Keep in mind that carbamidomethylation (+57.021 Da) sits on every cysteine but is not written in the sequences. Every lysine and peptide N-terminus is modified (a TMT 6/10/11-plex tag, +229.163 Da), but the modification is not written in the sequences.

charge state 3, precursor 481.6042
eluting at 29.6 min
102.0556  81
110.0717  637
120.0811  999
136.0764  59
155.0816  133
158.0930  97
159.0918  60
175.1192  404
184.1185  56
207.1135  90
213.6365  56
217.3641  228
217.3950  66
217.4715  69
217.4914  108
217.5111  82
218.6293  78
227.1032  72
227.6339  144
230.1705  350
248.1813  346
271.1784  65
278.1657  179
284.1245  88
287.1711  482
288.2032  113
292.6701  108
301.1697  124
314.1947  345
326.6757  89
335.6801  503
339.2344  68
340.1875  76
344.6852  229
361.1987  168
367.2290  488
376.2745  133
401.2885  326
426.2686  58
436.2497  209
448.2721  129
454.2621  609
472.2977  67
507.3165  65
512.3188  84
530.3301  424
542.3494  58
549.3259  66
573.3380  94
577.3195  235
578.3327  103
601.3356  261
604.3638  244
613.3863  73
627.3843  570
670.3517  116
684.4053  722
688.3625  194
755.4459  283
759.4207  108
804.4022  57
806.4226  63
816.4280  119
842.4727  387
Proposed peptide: HSFSAGPELLR
Confidence in the match: 0.99
Mods: only the fixed ones
Molecular formula: C62[13C]4H104N17[15N]O18
Monoisotopic mass: 1441.7881 Da
Precursor mass error: +1.9 ppm
Matched intensity: 73%
Precursor neutral mass: 1441.791 Da
Order taken from the database: none
Peak assignments:
102.0556  81 <E immonium>
110.0717  637 <H immonium>
120.0811  999 <F immonium>
136.0764  59 <n/a>
155.0816  133 <GP internal>
158.0930  97 <y1-NH3>
159.0918  60 <n/a>
175.1192  404 <y1>
184.1185  56 <b1^2>
207.1135  90 <n/a>
213.6365  56 <n/a>
217.3641  228 <n/a>
217.3950  66 <n/a>
217.4715  69 <n/a>
217.4914  108 <n/a>
217.5111  82 <n/a>
218.6293  78 <b2-H2O^2>
227.1032  72 <PE internal>
227.6339  144 <b2^2>
230.1705  350 <whole tag>
248.1813  346 <n/a>
271.1784  65 <y2-NH3>
278.1657  179 <n/a>
284.1245  88 <GPE internal>
287.1711  482 <n/a>
288.2032  113 <y2>
292.6701  108 <n/a>
301.1697  124 <b3^2>
314.1947  345 <y5^2>
326.6757  89 <n/a>
335.6801  503 <b4-H2O^2>
339.2344  68 <a1>
340.1875  76 <PEL internal>
344.6852  229 <b4^2>
361.1987  168 <n/a>
367.2290  488 <b1>
376.2745  133 <n/a>
401.2885  326 <y3>
426.2686  58 <a2>
436.2497  209 <b2-H2O>
448.2721  129 <n/a>
454.2621  609 <b2>
472.2977  67 <n/a>
507.3165  65 <n/a>
512.3188  84 <y4-H2O>
530.3301  424 <y4>
542.3494  58 <n/a>
549.3259  66 <n/a>
573.3380  94 <a3>
577.3195  235 <n/a>
578.3327  103 <n/a>
601.3356  261 <b3>
604.3638  244 <n/a>
613.3863  73 <n/a>
627.3843  570 <y5>
670.3517  116 <b4-H2O>
684.4053  722 <y6>
688.3625  194 <b4>
755.4459  283 <y7>
759.4207  108 <n/a>
804.4022  57 <n/a>
806.4226  63 <n/a>
816.4280  119 <b6>
842.4727  387 <y8>

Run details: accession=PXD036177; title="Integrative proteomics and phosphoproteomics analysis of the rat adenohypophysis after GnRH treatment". The analysed material came from Rattus norvegicus. The sample: material: adenohypophysis; multiplexed conditions: negative control and GnRH (gonadorelin) treated. Enzymatic digestion was performed using trypsin. MS instrument: Q Exactive HF | fragmentation: HCD.